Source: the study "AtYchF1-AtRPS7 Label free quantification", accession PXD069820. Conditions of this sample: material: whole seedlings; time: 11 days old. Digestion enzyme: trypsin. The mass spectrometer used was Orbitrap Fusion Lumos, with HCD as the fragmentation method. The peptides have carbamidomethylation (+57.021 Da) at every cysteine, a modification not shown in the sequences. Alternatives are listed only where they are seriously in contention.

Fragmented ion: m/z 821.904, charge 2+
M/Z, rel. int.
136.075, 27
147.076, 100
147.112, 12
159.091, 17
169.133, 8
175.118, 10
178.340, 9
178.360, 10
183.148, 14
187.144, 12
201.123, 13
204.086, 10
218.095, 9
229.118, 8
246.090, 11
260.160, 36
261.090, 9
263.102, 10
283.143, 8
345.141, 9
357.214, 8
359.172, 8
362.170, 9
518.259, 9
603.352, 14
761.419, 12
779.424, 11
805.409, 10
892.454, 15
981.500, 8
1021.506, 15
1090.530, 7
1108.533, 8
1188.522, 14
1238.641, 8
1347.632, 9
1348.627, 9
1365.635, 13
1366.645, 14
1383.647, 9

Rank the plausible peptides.
#1 LKDFVSAMESSSTIQ (99%)

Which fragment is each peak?
147.076 [y1] | 260.160 [y2] | 261.090 [int ME] | 263.102 [int DF] | 357.214 [b3] | 362.170 [int DFV] | 603.352 [b5] | 761.419 [b7] | 892.454 [b8] | 1021.506 [b9] | 1090.530 [b10-H2O] | 1108.533 [b10] | 1365.635 [b13-H2O] | 1366.645 [b13-H2O iso1] | 1383.647 [b13]

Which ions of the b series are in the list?
b3, b5, b7, b8, b9, b10 and b13.

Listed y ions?
y1 and y2.

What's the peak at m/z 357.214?
For m/z 357.214, the assignment is b3: the first 3 residues (LKD), charge 1+.

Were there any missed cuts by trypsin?
1 in total, after K2.